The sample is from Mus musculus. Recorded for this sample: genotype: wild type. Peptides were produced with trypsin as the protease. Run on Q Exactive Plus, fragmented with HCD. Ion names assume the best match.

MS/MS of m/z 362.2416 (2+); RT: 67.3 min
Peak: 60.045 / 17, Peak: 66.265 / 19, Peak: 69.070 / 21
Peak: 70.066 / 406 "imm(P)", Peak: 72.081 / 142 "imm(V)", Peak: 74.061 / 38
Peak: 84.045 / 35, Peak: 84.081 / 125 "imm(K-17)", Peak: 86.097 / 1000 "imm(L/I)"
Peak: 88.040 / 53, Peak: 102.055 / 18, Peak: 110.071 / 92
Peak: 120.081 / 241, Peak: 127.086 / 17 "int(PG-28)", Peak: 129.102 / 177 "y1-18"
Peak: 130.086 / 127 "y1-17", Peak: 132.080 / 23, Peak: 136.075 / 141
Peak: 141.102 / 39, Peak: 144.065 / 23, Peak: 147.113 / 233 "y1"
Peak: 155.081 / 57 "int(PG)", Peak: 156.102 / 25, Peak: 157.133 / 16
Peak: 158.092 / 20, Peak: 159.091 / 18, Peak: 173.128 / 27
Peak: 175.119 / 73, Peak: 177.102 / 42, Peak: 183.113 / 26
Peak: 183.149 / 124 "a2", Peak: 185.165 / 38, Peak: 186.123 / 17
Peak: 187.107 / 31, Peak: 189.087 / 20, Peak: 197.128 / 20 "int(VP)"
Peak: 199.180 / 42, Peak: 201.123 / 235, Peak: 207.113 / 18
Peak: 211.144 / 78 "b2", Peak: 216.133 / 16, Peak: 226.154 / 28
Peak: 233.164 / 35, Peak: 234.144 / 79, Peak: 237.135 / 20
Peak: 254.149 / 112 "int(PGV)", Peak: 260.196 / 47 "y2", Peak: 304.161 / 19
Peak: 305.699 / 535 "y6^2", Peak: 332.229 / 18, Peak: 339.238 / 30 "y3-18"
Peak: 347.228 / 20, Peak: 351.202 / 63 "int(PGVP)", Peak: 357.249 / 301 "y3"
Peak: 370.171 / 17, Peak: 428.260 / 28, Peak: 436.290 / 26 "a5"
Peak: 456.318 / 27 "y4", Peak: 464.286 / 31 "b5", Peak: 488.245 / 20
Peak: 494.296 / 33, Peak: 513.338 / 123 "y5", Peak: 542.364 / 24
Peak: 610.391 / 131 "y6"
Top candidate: LPGVPIK
Estimated probability: 0.99
Modifications: none
Theoretical neutral mass: 722.4691 Da
Error: -0.6 ppm
Backbone bonds with an ion: 6 of 6
From protein: Polyribonucleotide nucleotidyltransferase 1, mitochondrial (Pnpt1, Q8K1R3)
Position in protein: 563-569
Order not shown by the fragments: none